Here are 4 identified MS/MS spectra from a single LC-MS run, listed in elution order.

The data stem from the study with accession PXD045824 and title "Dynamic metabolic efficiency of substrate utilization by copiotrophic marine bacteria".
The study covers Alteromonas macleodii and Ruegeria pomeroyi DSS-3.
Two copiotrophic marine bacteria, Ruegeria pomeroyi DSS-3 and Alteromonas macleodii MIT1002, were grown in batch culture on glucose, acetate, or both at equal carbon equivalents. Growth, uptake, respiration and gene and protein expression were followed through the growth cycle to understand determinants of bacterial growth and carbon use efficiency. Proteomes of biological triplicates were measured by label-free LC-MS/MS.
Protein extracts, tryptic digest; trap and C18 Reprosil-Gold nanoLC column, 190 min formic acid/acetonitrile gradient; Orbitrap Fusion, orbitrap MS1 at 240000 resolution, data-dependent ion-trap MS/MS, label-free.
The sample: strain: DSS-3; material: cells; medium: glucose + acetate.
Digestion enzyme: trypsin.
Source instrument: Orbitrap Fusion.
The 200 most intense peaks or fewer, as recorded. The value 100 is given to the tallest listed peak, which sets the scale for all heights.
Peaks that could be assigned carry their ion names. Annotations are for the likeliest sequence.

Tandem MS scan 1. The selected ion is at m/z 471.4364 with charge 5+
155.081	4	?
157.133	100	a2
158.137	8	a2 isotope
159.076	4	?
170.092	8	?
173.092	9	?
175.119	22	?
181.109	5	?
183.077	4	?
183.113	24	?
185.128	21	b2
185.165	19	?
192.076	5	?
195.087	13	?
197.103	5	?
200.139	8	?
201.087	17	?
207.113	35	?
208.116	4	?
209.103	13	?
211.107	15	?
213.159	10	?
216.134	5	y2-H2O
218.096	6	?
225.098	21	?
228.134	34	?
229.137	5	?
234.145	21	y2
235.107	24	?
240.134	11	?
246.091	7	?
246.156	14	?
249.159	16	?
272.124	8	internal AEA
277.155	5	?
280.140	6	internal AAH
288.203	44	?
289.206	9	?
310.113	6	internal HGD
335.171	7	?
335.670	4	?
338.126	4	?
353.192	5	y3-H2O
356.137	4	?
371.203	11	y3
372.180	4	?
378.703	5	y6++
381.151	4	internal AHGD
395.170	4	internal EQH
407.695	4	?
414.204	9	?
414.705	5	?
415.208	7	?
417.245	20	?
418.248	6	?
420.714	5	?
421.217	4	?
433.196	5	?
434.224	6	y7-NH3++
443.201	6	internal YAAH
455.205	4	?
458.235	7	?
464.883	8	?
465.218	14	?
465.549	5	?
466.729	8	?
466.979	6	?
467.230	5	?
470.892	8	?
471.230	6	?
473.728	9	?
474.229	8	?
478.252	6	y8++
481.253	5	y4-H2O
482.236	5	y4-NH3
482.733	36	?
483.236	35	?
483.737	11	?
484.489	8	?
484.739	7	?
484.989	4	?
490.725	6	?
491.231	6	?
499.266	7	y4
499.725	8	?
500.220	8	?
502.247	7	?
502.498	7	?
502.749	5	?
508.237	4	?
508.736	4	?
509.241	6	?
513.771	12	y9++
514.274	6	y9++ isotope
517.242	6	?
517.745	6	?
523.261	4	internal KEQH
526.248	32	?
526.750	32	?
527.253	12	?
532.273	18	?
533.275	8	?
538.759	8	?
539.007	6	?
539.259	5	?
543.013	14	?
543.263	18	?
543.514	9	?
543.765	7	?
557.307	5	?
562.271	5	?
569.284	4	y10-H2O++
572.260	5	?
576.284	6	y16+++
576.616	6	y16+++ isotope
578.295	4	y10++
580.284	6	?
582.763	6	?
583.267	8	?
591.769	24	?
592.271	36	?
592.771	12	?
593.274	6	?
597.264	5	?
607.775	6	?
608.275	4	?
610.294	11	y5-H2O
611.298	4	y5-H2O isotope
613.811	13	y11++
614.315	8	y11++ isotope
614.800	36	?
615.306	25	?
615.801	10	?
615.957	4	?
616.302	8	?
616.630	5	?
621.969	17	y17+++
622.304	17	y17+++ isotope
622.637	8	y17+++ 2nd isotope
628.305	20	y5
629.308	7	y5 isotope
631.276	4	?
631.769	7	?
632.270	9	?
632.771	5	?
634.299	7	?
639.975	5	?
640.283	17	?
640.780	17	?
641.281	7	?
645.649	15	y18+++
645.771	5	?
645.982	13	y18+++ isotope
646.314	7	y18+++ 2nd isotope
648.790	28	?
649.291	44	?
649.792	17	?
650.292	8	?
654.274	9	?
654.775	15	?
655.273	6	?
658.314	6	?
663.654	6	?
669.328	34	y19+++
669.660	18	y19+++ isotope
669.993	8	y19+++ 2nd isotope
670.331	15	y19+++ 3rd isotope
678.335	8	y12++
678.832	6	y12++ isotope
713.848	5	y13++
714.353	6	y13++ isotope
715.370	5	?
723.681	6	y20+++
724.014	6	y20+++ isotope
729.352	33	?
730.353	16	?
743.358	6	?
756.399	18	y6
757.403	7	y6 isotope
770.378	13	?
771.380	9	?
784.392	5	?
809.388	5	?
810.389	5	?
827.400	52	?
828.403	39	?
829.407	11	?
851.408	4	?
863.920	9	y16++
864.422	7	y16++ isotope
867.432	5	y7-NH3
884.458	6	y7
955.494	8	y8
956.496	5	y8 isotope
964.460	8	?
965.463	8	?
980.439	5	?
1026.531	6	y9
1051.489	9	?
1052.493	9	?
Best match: ALYAAHGDKAEAEAAQKEQHSK
Certainty: almost certain, 99%
Likely interfering peptide: LNMSHGTHDEIR, 3+, precursor 470.56. Ions: y1 175.119, b2 228.134, y2 288.203, y3 417.245, y4 532.273, b5 583.267, b6 640.283, y6 770.378, y7 827.400, y8 964.460, y9 1051.489

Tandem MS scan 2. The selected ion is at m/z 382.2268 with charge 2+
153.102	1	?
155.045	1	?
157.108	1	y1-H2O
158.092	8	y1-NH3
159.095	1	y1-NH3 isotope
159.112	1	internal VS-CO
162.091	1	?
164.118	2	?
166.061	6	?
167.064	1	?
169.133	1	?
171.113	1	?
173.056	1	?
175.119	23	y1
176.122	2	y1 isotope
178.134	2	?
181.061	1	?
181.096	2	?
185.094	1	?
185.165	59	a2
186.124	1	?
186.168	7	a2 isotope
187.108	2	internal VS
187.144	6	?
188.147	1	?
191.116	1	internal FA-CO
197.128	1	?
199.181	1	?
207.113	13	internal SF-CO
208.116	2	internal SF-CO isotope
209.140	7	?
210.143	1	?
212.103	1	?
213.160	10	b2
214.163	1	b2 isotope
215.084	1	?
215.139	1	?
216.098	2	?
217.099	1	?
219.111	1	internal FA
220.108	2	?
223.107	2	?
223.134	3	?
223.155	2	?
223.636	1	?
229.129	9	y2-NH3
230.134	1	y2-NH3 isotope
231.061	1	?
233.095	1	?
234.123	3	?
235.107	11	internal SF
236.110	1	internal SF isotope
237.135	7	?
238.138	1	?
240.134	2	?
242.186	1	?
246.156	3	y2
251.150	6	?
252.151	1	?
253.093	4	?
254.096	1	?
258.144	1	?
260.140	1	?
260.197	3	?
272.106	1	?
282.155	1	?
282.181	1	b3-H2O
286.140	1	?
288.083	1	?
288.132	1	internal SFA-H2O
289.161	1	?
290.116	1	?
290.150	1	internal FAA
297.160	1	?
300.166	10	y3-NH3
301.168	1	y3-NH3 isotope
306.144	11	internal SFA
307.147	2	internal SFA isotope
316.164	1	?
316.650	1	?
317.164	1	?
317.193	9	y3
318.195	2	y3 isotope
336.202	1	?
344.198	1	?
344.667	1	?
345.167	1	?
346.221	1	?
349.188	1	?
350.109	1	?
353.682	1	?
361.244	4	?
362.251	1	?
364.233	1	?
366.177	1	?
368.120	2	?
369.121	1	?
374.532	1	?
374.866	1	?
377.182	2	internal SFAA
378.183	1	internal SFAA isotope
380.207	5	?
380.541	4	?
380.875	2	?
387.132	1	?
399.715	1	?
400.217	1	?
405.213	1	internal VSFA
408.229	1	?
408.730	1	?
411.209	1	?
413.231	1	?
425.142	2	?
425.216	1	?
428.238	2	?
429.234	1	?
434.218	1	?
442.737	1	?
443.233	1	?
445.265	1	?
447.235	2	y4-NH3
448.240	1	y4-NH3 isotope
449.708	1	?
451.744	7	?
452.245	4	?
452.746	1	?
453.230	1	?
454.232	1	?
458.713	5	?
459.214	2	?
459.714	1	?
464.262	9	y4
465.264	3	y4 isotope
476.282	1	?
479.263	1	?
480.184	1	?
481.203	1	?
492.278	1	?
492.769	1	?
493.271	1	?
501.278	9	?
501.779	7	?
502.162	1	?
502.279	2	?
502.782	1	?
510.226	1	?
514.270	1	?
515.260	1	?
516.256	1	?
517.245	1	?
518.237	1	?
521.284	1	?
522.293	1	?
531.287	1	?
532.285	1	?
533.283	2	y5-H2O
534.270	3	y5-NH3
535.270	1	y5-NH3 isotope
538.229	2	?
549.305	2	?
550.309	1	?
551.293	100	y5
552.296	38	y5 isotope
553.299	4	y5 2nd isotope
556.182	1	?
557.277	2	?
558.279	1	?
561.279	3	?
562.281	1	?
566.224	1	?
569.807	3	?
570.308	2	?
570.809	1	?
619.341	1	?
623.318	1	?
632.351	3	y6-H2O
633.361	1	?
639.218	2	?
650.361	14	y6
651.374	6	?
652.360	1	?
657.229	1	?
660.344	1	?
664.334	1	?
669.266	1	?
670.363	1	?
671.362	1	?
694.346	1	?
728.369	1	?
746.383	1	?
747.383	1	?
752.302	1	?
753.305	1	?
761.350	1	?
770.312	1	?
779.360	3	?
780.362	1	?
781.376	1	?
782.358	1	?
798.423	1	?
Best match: LVSFAAR
Certainty: almost certain, 99%

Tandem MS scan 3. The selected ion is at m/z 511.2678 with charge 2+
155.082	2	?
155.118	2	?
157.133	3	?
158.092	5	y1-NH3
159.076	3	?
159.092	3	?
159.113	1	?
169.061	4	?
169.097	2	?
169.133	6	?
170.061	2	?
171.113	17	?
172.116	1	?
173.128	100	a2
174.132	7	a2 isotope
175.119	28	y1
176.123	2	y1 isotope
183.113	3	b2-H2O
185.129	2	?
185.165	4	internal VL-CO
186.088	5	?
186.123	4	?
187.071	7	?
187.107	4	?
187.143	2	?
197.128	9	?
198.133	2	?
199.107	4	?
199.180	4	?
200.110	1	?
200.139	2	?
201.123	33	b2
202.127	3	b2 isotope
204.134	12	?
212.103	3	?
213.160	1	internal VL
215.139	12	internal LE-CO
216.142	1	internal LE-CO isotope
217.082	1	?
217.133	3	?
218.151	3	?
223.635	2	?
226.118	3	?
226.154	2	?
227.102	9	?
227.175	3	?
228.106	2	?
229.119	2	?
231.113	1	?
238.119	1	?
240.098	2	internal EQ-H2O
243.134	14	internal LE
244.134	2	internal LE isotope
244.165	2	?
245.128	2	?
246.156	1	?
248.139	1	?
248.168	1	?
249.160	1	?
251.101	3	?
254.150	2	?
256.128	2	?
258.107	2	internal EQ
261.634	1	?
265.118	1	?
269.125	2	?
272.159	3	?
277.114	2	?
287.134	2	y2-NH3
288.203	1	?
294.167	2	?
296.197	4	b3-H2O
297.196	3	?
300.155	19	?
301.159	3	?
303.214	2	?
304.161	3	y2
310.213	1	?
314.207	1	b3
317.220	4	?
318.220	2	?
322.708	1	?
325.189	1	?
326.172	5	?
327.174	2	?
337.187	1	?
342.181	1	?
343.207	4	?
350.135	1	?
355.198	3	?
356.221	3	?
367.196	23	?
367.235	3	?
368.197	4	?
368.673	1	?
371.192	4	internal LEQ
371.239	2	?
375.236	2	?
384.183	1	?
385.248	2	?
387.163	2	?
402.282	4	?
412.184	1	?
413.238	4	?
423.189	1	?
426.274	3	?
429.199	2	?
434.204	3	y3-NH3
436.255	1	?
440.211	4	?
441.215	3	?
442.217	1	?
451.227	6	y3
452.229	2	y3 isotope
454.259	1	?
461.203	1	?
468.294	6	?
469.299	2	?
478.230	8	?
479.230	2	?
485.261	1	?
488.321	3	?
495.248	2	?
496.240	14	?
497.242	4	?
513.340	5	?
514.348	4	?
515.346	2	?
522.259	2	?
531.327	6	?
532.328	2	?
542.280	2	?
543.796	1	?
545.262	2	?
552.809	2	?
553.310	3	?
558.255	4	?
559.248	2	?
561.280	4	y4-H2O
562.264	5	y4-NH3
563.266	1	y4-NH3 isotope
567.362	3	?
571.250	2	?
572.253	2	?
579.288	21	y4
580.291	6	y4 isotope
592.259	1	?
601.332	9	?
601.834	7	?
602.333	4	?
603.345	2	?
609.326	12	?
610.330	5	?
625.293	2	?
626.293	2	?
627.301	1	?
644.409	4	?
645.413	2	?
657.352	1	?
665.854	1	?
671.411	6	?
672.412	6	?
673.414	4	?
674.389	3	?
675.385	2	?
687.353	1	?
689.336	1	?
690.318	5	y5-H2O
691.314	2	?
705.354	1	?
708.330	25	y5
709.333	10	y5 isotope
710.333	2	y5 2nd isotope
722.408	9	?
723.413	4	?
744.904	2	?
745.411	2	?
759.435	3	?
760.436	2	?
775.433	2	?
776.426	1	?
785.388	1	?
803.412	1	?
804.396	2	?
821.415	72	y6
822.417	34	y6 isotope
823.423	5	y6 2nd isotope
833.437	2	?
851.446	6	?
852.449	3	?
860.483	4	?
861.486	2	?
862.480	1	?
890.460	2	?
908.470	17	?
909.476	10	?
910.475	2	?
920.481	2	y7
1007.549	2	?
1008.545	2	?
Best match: TVLEQFER
Certainty: almost certain, 99%
Likely interfering peptide: LGELIEYGK, 2+, precursor 511.28. Ions: b2 171.113, y2 204.134, b3 300.155, y3 367.196, b4 413.238, y4 496.240, y5 609.326, y6 722.408, y7 851.446, y8 908.470

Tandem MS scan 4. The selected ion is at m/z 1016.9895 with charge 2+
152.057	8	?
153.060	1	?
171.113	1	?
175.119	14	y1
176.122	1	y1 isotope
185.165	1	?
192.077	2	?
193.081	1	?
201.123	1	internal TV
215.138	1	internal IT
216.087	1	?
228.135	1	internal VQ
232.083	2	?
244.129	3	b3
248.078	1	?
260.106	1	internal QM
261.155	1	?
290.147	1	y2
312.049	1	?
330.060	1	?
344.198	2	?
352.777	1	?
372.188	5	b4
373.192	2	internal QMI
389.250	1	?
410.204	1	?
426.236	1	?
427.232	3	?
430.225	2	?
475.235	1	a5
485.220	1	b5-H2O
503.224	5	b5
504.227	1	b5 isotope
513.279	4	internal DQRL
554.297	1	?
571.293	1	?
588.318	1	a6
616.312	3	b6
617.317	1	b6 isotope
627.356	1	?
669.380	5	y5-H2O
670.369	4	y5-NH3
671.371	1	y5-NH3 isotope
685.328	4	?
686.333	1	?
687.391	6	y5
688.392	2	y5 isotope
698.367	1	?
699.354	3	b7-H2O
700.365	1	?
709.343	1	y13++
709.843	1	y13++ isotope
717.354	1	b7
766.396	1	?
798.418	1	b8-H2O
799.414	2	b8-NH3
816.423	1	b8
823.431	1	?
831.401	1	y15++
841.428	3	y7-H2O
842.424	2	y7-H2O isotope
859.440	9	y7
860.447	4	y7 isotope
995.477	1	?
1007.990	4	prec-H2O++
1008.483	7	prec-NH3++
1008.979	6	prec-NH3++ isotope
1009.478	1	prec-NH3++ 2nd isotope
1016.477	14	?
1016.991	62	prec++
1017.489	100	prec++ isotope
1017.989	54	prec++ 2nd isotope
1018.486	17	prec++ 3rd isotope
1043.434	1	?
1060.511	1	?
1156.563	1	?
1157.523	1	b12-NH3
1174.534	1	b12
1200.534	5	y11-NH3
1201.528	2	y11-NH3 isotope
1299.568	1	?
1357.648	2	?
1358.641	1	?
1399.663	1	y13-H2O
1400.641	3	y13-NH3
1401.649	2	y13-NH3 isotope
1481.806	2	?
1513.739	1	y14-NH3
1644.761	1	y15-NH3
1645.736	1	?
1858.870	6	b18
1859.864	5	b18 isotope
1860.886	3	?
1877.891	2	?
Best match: SGVQMITVGEGDGDQRLDR
Certainty: almost certain, 99%